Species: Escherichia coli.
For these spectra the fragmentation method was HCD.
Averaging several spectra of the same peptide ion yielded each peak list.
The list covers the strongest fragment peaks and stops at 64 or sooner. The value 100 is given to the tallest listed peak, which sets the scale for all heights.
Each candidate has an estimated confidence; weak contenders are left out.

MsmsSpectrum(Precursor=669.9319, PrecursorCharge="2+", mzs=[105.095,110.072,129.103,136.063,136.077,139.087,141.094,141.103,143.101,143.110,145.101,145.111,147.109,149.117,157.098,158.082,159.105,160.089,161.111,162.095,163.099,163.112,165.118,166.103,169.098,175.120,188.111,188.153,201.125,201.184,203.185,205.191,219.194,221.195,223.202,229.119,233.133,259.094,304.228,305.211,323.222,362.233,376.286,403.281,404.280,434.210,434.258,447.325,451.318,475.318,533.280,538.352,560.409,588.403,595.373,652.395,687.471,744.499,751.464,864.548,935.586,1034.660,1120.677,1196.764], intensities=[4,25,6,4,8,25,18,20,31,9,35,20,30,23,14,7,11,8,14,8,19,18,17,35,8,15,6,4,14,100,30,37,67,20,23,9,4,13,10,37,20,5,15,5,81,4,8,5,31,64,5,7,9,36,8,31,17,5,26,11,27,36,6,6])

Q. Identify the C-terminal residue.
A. Lysine, K.

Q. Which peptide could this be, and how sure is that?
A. (itraq8)-VAIVGGSK(itraq8), probability 99%

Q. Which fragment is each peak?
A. 305.21: intact tag, 376.29: a1, 404.28: b1, 447.33: a2, 451.32: y1, 475.32: b2, 538.35: y2, 560.41: a3, 588.40: b3, 595.37: y3, 652.40: y4, 687.47: b4, 744.50: b5, 751.46: y5, 864.55: y6, 935.59: y7

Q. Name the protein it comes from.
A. Phosphoglycerate kinase (pgk, P0A799), residues 186 to 193.

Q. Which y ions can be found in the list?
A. y1, y2, y3, y4, y5, y6 and y7.